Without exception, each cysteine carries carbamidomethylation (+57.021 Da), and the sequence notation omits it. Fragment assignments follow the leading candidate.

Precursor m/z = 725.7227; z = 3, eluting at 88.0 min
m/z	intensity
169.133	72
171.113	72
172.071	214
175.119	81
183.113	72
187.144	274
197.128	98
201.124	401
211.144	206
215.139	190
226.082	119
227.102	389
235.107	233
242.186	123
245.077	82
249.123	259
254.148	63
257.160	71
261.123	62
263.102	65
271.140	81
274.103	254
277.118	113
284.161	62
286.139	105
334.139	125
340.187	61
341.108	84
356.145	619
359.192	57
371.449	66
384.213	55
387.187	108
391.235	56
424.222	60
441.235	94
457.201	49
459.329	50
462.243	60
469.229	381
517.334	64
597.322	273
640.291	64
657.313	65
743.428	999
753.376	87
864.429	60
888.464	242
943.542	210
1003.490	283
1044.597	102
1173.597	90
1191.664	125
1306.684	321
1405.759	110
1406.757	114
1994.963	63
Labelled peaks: 517.334 [y4], 743.428 [y6 +PE], 943.542 [y8 +SL], 1044.597 [y9 +T], 1191.664 [y10 +F], 1306.684 [y11 +D], 1405.759 [y12 +V], 215.139 [b2 +IT], 387.187 [b4 +DG], 197.128 [b2-H2O], 753.376 [b8-NH3], 187.144 [a2], 359.192 [a4], 271.140 [int GNV], 274.103 [int TDG], 286.139 [int DGL], 340.187 [int LPE], 356.145 [int PEE], 469.229 [int LPEE], 597.322 [int PEELK], 1406.757 [y12 13C]
Peptide: ITDGLGNVVDFTSLPEELKK, fairly high
Modifications: none; Elemental formula: C97H159N23O33; Monoisotopic mass: 2174.1471 Da; Precursor error: -0.4 ppm; Share of listed intensity explained: 52%; Bond coverage: 9 of 19; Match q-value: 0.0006; Protein: Nucleoporin POM152 (POM152, P39685); Residues the ladder does not order: I1-T2, D3-G4, L5-V8, S13-L14, P15-E16, E17-K20

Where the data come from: Species: Saccharomyces cerevisiae. Cleavage enzyme: trypsin. Instrument used: Q Exactive HF.